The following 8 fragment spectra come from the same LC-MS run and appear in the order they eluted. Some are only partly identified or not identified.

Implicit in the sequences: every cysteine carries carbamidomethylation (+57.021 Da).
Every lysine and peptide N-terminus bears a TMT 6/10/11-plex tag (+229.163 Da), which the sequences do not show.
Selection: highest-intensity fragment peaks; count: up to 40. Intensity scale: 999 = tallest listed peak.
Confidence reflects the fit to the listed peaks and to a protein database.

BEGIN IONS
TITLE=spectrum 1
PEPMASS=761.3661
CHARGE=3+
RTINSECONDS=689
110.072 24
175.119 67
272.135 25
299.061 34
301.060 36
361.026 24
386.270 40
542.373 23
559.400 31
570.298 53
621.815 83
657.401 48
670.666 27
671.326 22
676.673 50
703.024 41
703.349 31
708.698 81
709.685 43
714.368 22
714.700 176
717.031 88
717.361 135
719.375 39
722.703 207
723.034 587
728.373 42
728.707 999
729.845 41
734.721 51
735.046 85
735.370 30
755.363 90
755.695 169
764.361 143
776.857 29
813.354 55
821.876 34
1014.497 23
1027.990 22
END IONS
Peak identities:
- 175.119: y1 +R
- 570.298: y6
- 621.815: y13 2+
- 729.845: y15 2+ +SE
- 813.354: y16 2+ +S(+79.97)
- 386.270: b1 +R
- 542.373: b2 +R
- 657.401: b3 +D
- 764.361: y16-H3PO4 2+
- 821.876: y17-H3PO4 2+
- 728.707: prec-H3PO4 3+
- 755.363: prec-H2O 3+
- 755.695: prec-NH3 3+
- 272.135: internal RD
- 110.072: imm H
Likeliest peptide: RRDS(+79.97)SEHGAGGHRPGGPSR
Probability: 50%
Competing matches: RRDSS(+79.97)EHGAGGHRPGGPSR (40%)

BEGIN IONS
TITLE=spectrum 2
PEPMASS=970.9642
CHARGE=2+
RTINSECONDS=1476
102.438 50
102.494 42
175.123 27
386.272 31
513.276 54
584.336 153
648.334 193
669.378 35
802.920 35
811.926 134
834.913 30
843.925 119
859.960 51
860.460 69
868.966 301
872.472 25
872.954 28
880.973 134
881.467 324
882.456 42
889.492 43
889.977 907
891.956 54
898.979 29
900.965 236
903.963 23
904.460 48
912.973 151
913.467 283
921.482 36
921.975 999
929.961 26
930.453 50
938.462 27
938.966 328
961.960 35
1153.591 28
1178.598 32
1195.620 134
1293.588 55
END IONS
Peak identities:
- 513.276: y5
- 669.378: y6 +R
- 1293.588: y12
- 386.272: b1 +R
- 648.334: b3 +M(+15.99)D
- 1195.620: y12-H3PO4
- 584.336: b3-CH4SO
- 834.913: b14-H3PO4 2+
- 921.975: prec-H3PO4 2+
- 938.966: prec-CH4SO 2+
- 961.960: prec-H2O 2+
Likeliest peptide: RM(+15.99)DSIAGS(+79.97)ERPGPSR
Probability: 70%
Competing matches: RM(+15.99)DS(+79.97)IAGSERPGPSR (15%)

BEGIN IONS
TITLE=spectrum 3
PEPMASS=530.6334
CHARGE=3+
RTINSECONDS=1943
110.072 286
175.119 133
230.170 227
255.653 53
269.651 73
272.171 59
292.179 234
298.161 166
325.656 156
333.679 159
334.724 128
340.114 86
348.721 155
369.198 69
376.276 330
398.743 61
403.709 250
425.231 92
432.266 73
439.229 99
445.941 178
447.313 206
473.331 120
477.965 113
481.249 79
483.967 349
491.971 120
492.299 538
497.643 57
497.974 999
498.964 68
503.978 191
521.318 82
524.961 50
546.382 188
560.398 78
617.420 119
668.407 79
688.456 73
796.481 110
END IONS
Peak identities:
- 175.119: y1 +R
- 272.171: y2 +P
- 796.481: y7
- 398.743: y7 2+
- 292.179: b3-H3PO4 2+
- 348.721: b4-H3PO4 2+
- 497.974: prec-H3PO4 3+
- 524.961: prec-NH3 3+
- 230.170: whole tag
Likeliest peptide: RQS(+79.97)LPASIRPR
Probability: 90%

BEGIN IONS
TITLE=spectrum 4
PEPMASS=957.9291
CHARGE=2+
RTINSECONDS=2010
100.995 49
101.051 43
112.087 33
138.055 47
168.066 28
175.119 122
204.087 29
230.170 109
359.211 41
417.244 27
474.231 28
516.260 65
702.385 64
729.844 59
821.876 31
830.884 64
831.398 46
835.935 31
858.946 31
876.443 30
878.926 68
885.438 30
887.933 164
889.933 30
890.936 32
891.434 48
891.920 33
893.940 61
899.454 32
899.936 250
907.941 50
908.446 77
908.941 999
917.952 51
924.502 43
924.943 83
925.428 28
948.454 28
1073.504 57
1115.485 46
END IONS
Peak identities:
- 175.119: y1 +R
- 417.244: y3 +LE
- 702.385: y5 +RE
- 359.211: b1 +E
- 474.231: y7-NH3 2+
- 729.844: y13-H3PO4 2+
- 1115.485: b9-H3PO4
- 821.876: b13-H3PO4 2+
- 908.941: prec-H3PO4 2+
- 112.087: imm R-NH3
- 230.170: whole tag
Likeliest peptide: EGHGS(+79.97)SSFDRELER
Probability: 30%
Competing matches: EGHGSSS(+79.97)FDRELER (30%); EGHGSS(+79.97)SFDRELER (30%)

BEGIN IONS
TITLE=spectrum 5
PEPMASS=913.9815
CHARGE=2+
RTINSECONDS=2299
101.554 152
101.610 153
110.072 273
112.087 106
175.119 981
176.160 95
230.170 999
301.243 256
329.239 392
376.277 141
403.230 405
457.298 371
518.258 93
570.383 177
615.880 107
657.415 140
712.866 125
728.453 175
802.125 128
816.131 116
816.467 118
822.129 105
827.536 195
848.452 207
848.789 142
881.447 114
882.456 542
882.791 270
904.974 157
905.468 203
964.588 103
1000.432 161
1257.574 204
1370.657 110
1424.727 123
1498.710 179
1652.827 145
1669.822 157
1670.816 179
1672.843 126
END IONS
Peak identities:
- 175.119: y1 +R
- 403.230: y3 +ID
- 518.258: y4 +D
- 1000.432: y8
- 1257.574: y11 +SAV
- 1370.657: y12 +I
- 1498.710: y13 +Q
- 329.239: b1 +V
- 457.298: b2 +Q
- 570.383: b3 +I
- 657.415: b4 +S
- 728.453: b5 +A
- 964.588: b7 +VH
- 1424.727: b11
- 712.866: b11 2+
- 1652.827: b13 +ID
- 301.243: a1
- 904.974: prec-H2O 2+
- 905.468: prec-NH3 2+
- 110.072: imm H
- 112.087: imm R-NH3
- 230.170: whole tag
Likeliest peptide: VQISAVHSEEDIDR
Probability: 99%

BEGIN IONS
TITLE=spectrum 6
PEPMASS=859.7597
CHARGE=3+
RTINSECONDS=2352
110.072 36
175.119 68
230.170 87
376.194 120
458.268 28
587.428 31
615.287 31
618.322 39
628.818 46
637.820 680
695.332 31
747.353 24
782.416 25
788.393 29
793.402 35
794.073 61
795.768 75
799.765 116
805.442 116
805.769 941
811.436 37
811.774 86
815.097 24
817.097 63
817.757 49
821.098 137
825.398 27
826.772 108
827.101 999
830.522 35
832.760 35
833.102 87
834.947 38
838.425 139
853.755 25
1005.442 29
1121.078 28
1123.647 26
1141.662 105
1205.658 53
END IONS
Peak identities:
- 175.119: y1 +R
- 376.194: y4 +GGS
- 618.322: y6 +LE
- 747.353: y7 +E
- 1005.442: y9 +EE
- 637.820: y11 2+ +IR
- 695.332: y12 2+ +D
- 825.398: y14 2+ +LM(+15.99)
- 587.428: b1 +K
- 628.818: y11-H2O 2+
- 830.522: b4-H3PO4
- 1205.658: b7-H3PO4
- 827.101: prec-H3PO4 3+
- 838.425: prec-CH4SO 3+
- 853.755: prec-H2O 3+
- 230.170: whole tag
Likeliest peptide: KS(+79.97)SSLM(+15.99)DIREEELEGGSR
Probability: 40%
Competing matches: KSSS(+79.97)LM(+15.99)DIREEELEGGSR (35%); KSS(+79.97)SLM(+15.99)DIREEELEGGSR (25%)

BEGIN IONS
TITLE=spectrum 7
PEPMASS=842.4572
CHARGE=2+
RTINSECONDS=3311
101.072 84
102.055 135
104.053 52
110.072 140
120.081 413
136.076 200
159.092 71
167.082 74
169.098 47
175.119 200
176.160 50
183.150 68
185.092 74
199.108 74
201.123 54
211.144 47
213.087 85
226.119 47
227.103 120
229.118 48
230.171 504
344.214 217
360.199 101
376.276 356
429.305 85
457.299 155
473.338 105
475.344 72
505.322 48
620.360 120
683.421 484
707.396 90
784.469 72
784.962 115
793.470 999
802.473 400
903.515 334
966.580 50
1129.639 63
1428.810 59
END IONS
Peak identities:
- 175.119: y1 +R
- 360.199: y3 +GQ
- 683.421: y6 +PLL
- 784.469: y7 +T
- 344.214: b1 +N
- 457.299: b2 +I
- 620.360: b3 +Y
- 966.580: y9-H3PO4
- 1129.639: y10-H3PO4
- 802.473: b5-H3PO4
- 903.515: b6-H3PO4
- 429.305: a2
- 793.470: prec-H3PO4 2+
- 183.150: internal PL-CO
- 199.108: internal TP
- 211.144: internal PL
- 101.072: imm Q
- 136.076: imm Y
- 230.171: whole tag
Likeliest peptide: NIYS(+79.97)LTPLLGQR
Probability: 50%
Competing matches: NIYSLT(+79.97)PLLGQR (45%)

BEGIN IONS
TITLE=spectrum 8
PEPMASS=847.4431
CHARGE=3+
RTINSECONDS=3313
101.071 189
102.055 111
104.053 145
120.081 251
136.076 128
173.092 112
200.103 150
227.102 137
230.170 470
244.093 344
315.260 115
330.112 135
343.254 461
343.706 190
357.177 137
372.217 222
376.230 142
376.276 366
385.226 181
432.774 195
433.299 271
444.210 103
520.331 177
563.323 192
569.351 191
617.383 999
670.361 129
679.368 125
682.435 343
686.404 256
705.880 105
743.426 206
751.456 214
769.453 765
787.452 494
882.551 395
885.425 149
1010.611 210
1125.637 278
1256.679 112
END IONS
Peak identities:
- 376.276: y1 +K
- 433.299: y2 +G
- 520.331: y3 +S
- 617.383: y4 +P
- 885.425: y6 +TS(+79.97)
- 343.254: b1 +I
- 569.351: b3 +PE
- 682.435: b4 +I
- 882.551: b6 +SI
- 1010.611: b7 +Q
- 1125.637: b8 +D
- 1256.679: b9 +M
- 686.404: y5-H3PO4
- 343.706: y5-H3PO4 2+
- 787.452: y6-H3PO4
- 751.456: b5-H2O
- 315.260: a1
- 173.092: internal TA
- 200.103: internal AQ
- 227.102: internal PE
- 244.093: internal QD
- 357.177: internal IQD
- 444.210: internal SIQD
- 101.071: imm Q
- 102.055: imm E
- 104.053: imm M
- 230.170: whole tag
Likeliest peptide: IPEISIQDMTAQVTS(+79.97)PSGK
Probability: 98%

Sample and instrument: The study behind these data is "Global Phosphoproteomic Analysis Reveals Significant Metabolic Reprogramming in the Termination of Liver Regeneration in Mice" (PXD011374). Organism: Mus musculus. Recorded for this sample: material: liver; extract: phosphopeptides (IMAC enrichment). Proteins were digested with trypsin. The measurements used Q Exactive Plus as the mass spectrometer and HCD for fragmentation.